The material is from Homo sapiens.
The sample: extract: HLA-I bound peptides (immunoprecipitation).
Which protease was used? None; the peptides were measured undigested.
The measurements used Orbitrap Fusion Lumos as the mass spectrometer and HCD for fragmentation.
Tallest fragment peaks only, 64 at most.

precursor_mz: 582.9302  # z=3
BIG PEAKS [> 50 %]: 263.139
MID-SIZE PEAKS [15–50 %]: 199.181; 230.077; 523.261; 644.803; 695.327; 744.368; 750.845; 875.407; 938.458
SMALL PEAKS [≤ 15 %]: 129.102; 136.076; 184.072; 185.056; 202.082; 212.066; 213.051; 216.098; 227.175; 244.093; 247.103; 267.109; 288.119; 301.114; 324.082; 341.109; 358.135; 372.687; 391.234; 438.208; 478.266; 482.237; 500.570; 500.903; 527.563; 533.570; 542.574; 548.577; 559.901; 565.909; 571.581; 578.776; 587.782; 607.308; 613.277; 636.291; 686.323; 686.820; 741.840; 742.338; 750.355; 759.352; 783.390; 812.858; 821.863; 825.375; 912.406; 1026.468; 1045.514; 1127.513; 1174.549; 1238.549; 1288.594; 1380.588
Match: NDQTNEGIMHESKPF
How sure: 99%
Not ruled out: n/a
Elemental formula: C73H111N21O27S; Calculated monoisotopic mass: 1745.7679 Da; Error: +0.5 ppm; Share of listed intensity explained: 64%; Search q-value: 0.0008
Ions assigned: a2 202.08, b2-H2O 212.07, b2-NH3 213.05, TN internal 216.10, b2 230.08, DQ internal 244.09, y2 263.14, HE internal 267.11, NEG internal 301.11, b3-NH3 341.11, b3 358.14, y6^2 372.69, y3 391.23, y7^2 438.21, y4 478.27, HESK internal 482.24, y9^2 523.26, y10-H2O^2 578.78, y10^2 587.78, y5 607.31, y11-NH3^2 636.29, y11^2 644.80, y12-H2O^2 686.32, y12-NH3^2 686.82, y12^2 695.33, y6 744.37, y13-H2O^2 750.36, y13-NH3^2 750.85, y13^2 759.35, y7 875.41, y9 1045.51, y10 1174.55, y11 1288.59